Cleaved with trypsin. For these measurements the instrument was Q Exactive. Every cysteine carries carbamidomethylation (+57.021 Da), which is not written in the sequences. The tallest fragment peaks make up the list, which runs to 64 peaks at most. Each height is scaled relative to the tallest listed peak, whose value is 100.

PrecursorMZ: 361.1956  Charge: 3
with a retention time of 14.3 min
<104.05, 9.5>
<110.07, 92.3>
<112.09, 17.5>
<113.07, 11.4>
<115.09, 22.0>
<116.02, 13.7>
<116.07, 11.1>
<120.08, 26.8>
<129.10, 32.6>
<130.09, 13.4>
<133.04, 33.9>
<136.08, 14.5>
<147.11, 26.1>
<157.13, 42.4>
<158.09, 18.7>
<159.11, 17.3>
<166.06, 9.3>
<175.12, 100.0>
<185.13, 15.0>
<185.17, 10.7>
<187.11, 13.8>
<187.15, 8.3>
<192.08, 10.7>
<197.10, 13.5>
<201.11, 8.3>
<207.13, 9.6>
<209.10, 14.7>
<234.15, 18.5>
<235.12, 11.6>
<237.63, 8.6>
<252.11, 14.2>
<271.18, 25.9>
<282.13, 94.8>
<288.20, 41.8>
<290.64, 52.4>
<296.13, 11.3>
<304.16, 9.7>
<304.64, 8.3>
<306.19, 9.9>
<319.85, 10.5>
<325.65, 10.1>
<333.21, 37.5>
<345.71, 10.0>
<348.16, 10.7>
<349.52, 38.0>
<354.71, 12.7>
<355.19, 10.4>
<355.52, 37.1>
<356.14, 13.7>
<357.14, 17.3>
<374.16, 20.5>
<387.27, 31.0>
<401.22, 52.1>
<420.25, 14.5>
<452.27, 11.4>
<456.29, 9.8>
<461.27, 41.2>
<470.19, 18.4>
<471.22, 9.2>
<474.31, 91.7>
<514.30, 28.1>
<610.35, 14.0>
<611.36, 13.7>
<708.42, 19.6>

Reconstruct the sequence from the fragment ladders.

Neutral mass 1080.565 Da (precursor m/z 361.1956, 3+).

y ladder as read from the C-terminus, with water plus a proton (19.018) as the base:
y1 175.12: +156.10 = R
y2 288.20: +113.08 = L/I
y3 387.27: +99.07 = V
y4 474.31: +87.04 = S
y5 611.36: +137.05 = H
y6 708.42: +97.06 = P
Delta (MH+ - last y): 373.15 = a stretch that the mass alone does not identify

b ions read from the N-terminal end; the starting point is a proton (1.007):
b(n) 374.16: +373.15 = a stretch that the mass alone does not identify
b(n) 471.22: +97.06 = P

Partial sequence: [373.15 Da]PHSVLR. Each L may be isoleucine.

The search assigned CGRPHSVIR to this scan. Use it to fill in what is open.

373.15 Da is C[+57.0215]GR, whose residues add up to 373.153.
Whole peptide: calculated 1080.561 Da, measured 1080.565.

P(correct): 99%
What each peak is: {"y1": 175.12, "y2": 288.20, "y3": 387.27, "y4": 474.31, "y5": 611.36, "y5++": 306.19, "y6": 708.42, "y6++": 354.71, "y8++": 461.27, "b3": 374.16, "b4": 471.22, "b5++": 304.64, "b6++": 348.16, "y1-NH3": 158.09, "y2-NH3": 271.18, "y4-H2O": 456.29, "y6-H2O++": 345.71, "y8-H2O++": 452.27, "b3-NH3": 357.14, "b5-NH3++": 296.13, "a1": 133.04, "precursor-H2O+++": 355.19, "precursor-NH3+++": 355.52, "SV-CO internal": 159.11, "SV internal": 187.11, "PH-CO internal": 207.13, "PH internal": 235.12, "Imm-H": 110.07, "Imm-R-NH3": 112.09}